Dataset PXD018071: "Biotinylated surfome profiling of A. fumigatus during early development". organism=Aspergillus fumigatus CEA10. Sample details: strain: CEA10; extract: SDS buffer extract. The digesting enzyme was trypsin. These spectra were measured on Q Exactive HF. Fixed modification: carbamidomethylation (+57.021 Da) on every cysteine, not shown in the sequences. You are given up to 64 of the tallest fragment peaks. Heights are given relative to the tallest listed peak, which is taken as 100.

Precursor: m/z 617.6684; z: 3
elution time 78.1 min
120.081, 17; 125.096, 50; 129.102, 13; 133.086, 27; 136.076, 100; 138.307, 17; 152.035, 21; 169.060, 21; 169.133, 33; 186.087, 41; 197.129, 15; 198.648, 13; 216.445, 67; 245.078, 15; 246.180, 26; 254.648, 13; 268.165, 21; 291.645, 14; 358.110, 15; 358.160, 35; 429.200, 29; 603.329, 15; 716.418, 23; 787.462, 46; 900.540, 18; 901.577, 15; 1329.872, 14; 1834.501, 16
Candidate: GQYTPVAAYLAIDEIVK - 0.90
Mods: none; Calculated mass: 1849.9826 Da; Precursor mass error: +0.4 ppm; Share of listed intensity explained: 52%; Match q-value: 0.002; Species: Aspergillus fumigatus
Assigned peaks: 129.102 [y1-H2O] | 136.076 [imm. Y] | 169.060 [b2-NH3] | 186.087 [b2] | 246.180 [y2] | 268.165 [internal PVA] | 358.160 [internal IDE] | 429.200 [internal AIDE] | 603.329 [y5] | 716.418 [y6] | 787.462 [y7] | 900.540 [y8]